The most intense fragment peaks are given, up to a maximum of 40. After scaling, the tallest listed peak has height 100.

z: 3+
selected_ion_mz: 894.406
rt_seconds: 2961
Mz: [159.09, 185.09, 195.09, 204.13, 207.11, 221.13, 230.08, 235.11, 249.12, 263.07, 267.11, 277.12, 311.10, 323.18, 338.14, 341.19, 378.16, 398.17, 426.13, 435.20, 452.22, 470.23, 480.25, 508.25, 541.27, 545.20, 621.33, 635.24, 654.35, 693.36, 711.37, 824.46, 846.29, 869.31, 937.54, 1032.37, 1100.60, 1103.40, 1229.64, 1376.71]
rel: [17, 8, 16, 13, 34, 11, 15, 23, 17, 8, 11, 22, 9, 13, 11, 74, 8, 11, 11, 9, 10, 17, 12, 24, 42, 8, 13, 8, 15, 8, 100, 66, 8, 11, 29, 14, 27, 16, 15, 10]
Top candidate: YAYM(+15.99)DEGWATTFEYLIGIAEHGK (very strong)
Elemental formula: C124H173N27O38S
Monoisotopic mass: 2680.2156 Da
Matched intensity: 88%
Bond coverage: 17 of 22
Source protein: Aminopeptidase N-like protein peptidase family M1 (Fjoh_4868, A5FA98)
Marked peaks:
  204.13 y2
  341.19 y3
  470.23 y4
  541.27 y5
  654.35 y6
  711.37 y7
  824.46 y8
  937.54 y9
  1100.60 y10
  1229.64 y11
  1376.71 y12
  235.11 b2
  398.17 b3
  545.20 b4
  846.29 b7
  1032.37 b8
  1103.40 b9
  323.18 y3-18
  452.22 y4-18
  693.36 y7-18
  207.11 a2
  195.09 internal-HG
  221.13 internal-TF-28
  249.12 internal-TF
  263.07 internal-M(+15.99)D
  267.11 internal-EH
  277.12 internal-FE
  311.10 internal-YM(+15.99)
  338.14 internal-AEH
  378.16 internal-TFE
  426.13 internal-YM(+15.99)D
  159.09 immonium W

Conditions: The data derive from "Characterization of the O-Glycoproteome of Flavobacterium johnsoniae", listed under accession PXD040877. Species: Flavobacterium johnsoniae UW101. Conditions of this sample: strain: UW101; material: soluble fraction; extract: SDS-PAGE gel bands, trypsin digest. Digestion enzyme: trypsin. Mass spectrometer used: Orbitrap Fusion Lumos.